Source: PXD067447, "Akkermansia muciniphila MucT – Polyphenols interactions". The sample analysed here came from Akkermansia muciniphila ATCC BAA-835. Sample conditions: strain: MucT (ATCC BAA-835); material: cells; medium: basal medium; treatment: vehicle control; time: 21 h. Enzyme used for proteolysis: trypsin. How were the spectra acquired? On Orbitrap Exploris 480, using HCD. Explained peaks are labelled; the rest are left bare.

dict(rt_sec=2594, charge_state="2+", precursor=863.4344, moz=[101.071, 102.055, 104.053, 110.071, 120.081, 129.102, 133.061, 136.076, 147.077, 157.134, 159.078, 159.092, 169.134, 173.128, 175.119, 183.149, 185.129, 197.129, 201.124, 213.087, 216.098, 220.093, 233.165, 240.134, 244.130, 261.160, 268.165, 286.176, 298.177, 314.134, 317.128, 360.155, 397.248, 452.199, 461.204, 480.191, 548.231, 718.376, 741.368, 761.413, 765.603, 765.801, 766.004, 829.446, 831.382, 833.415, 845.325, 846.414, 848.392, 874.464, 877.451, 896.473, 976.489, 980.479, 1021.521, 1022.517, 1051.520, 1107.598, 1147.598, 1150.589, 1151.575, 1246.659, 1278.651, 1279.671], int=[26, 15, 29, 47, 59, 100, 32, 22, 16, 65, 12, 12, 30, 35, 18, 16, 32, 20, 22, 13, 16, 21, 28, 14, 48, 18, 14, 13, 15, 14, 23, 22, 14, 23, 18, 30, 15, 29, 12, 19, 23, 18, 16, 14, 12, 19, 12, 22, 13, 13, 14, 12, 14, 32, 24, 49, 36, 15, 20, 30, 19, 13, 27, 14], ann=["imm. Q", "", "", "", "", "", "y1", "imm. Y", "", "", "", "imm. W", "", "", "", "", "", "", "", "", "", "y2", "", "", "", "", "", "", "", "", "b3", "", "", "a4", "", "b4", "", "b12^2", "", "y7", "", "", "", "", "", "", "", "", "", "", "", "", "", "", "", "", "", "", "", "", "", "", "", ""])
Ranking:
#1 VCNYVSWIKQTIASN [90%]
Monoisotopic mass: 1724.8556 Da
Error: -0.8 ppm
Matched intensity: 16%
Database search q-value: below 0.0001
Protein match: Serine protease 1 (PRSS1, P00760)
Location: 232-246
Species: Bos taurus
Precursor neutral mass: 1724.854 Da
Residues the ladder does not order: V1-N3, V5-I8, K9-I12